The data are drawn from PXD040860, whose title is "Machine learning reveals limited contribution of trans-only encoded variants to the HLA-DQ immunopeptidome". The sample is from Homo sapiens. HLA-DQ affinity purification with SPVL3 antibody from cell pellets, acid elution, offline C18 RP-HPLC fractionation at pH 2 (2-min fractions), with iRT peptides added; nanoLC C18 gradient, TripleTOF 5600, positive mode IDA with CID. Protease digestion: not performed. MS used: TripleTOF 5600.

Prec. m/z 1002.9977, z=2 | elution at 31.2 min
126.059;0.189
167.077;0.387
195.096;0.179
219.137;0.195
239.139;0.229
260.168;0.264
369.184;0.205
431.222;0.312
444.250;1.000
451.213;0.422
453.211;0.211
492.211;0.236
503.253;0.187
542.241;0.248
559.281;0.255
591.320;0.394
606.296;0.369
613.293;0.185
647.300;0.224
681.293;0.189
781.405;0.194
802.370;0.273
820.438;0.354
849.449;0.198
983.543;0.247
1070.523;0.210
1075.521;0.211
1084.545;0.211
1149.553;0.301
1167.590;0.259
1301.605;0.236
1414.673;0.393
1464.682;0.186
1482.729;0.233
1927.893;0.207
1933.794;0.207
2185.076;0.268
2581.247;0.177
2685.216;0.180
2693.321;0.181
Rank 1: TPQGPPEIYSDTQFPSLQ
Confidence in the match: high
Other candidates: none close
Mods: none | Elemental formula: C90H133N21O31 | Monoisotopic mass: 2003.9476 Da | Precursor error: +16.6 ppm | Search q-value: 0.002 | Protein match: Protein CDV3 homolog (CDV3, Q9UKY7) | Position in protein: 182-199 | Observed mass: 2003.981 Da
Assignments:
260.168	y2
444.250	y4
591.320	y5
820.438	b8
1070.523	b10
1414.673	b13
492.211	internal DTQF
503.253	internal PEIY
606.296	internal PQGPPE